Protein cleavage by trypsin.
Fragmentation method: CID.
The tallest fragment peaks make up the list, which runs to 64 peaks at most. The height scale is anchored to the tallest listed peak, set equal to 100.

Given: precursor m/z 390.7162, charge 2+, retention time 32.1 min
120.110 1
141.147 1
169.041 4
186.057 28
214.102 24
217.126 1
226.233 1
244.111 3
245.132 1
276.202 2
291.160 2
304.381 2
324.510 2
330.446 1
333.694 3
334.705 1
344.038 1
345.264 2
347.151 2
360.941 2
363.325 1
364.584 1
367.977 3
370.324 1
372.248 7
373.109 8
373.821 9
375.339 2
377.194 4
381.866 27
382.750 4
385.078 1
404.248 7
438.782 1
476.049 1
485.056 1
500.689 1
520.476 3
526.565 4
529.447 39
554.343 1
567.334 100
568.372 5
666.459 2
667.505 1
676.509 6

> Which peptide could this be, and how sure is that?
NVYISGK
Confidence: 95%
Lower-ranked matches: none in contention

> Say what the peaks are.
- 567.334: y5
- 404.248: y4
- 377.194: b3
- 333.694: y6++
- 291.160: y3

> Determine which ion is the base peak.
The m/z 567.334 peak is y5, meaning the last 5 residues (YISGK), charge 1+.

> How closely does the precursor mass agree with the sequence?
The calculated value is m/z 390.7162, and the resulting error is +0.1 ppm.

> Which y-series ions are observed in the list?
y3, y4, y5 and y6.

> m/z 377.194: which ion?
m/z 377.194 is identified as b3, representing the first 3 residues (NVY), charge 1+.